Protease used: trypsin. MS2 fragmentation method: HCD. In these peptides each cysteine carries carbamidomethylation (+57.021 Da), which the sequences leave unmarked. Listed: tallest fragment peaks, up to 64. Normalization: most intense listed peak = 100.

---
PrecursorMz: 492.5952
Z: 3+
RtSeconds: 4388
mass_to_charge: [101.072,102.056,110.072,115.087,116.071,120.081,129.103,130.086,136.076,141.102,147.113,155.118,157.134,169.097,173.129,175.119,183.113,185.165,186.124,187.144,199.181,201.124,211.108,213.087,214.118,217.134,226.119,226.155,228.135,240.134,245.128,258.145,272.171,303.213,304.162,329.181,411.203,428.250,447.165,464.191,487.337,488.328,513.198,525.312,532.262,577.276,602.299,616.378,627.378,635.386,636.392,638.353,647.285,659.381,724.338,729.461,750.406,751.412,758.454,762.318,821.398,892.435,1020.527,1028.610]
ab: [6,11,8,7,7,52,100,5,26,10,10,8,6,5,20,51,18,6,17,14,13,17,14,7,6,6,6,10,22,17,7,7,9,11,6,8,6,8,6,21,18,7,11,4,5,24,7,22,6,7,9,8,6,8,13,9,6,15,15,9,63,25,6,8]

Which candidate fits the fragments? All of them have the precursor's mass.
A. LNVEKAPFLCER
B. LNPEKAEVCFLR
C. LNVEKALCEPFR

Select A (LNVEKAPFLCER).

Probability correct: 0.99
Peak annotations: 821.40 (y6+) | 120.08 (immonium F) | 175.12 (y1+) | 892.44 (y7+) | 577.28 (y4+) | 228.14 (b2+) | 464.19 (y3+) | 211.11 (b2-NH3+) | 724.34 (y5+) | 102.06 (immonium E) | 428.25 (VEKA internal) | 329.18 (EKA internal) | 638.35 (b6-NH3+) | 1020.53 (y8+) | 647.29 (PFLCE internal) | 447.17 (y3-NH3+) | 411.20 (y6++) | 304.16 (y2+)